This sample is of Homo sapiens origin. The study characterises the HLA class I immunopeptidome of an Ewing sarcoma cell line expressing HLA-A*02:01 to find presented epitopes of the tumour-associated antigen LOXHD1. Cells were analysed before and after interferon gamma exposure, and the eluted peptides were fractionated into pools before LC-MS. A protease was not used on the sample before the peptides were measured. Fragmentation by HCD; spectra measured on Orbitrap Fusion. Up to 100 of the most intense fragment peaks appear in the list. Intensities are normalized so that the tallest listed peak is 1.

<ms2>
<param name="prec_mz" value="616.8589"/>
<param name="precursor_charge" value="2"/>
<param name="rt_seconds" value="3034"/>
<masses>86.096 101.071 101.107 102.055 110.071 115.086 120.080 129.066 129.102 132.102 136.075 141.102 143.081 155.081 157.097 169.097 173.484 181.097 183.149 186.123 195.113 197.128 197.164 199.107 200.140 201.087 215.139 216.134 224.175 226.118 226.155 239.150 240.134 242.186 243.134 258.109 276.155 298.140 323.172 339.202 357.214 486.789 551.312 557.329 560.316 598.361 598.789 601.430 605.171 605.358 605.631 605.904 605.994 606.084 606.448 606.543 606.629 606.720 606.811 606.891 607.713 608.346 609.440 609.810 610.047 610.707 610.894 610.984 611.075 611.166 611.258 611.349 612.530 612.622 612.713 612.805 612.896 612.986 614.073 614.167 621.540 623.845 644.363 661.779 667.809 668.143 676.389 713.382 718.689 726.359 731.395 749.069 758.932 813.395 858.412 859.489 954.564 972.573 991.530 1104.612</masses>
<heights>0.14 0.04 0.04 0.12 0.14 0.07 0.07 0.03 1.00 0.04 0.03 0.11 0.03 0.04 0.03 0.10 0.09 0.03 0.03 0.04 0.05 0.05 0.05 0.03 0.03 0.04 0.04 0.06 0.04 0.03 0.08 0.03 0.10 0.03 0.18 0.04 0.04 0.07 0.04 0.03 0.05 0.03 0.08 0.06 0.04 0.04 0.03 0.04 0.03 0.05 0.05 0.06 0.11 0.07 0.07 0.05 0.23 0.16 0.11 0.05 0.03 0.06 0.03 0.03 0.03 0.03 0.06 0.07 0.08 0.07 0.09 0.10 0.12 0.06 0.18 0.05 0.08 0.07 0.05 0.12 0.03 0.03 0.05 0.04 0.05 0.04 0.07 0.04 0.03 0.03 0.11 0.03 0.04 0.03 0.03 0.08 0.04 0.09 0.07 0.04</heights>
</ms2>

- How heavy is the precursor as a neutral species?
  1231.703 Da; that is (m/z − 1.00728) times 2.

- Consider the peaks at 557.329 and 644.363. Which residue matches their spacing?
  Gap of 87.034 observed, consistent with residue mass 87.032 for serine (S).

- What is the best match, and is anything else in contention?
  KLDTVSSKIEL
Certainty: high

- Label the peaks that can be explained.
  132.102: y1
676.389: y6
991.530: y9
1104.612: y10
242.186: b2
357.214: b3
557.329: b5
644.363: b6
731.395: b7
859.489: b8
972.573: b9
486.789: b9^2
551.312: b10^2
243.134: y2-H2O
224.175: b2-H2O
339.202: b3-H2O
713.382: b7-H2O
954.564: b9-H2O
101.107: a1
608.346: precursor-NH3^2
86.096: imm. L/I
102.055: imm. E

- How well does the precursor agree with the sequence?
  Calculated m/z 616.8585 implies an error of +0.7 ppm.

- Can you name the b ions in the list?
  b2, b3, b5, b6, b7, b8, b9 and b10.